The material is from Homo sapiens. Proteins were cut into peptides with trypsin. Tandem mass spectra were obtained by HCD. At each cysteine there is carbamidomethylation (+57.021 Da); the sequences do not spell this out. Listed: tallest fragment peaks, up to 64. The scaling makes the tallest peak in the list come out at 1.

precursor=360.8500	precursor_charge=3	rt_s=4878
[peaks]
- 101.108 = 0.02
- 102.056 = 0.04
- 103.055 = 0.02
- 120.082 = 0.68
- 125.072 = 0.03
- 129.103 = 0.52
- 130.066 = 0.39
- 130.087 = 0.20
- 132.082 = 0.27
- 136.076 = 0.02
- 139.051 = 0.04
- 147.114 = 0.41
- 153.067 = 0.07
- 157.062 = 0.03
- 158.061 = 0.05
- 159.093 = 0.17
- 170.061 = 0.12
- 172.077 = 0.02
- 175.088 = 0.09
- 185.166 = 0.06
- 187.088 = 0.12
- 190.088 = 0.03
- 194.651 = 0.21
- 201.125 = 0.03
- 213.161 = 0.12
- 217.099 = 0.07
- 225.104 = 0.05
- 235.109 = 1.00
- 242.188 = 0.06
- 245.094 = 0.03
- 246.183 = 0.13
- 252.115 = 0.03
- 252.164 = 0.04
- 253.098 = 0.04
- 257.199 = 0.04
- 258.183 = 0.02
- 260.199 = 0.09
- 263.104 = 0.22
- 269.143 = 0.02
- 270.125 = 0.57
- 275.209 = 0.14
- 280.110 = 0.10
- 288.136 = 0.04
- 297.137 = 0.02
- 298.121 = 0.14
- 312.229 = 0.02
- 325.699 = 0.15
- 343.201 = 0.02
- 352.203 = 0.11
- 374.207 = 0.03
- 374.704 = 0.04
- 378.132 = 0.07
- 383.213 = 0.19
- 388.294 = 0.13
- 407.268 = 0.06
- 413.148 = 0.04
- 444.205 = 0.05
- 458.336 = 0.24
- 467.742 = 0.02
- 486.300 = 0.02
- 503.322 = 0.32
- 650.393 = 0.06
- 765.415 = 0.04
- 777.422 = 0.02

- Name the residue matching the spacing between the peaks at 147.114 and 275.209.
  The observed gap, 128.095, agrees with the residue mass of lysine (K), 128.095.

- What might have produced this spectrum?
  EWDFDLKK
Est. probability: 90%

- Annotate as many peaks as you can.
  y1: 147.114
y2: 275.209
y3: 388.294
y3²⁺: 194.651
y4: 503.322
y4²⁺: 252.164
y5: 650.393
y5²⁺: 325.699
y6: 765.415
y6²⁺: 383.213
y1-H2O: 129.103
y1-NH3: 130.087
y2-H2O: 257.199
y2-NH3: 258.183
y4-NH3: 486.300
y6-H2O²⁺: 374.207
y6-NH3²⁺: 374.704
y7-NH3²⁺: 467.742
b2-H2O: 298.121
b3-H2O: 413.148
a1: 102.056
a2: 288.136
internal DFD: 378.132
imm. K: 101.108
imm. F: 120.082
imm. W: 159.093

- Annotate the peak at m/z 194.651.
  That's y3²⁺ at m/z 194.651, in other words the last 3 residues (LKK), charge 2+.

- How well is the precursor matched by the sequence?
  The computed m/z is 360.8502; the error is therefore -0.5 ppm.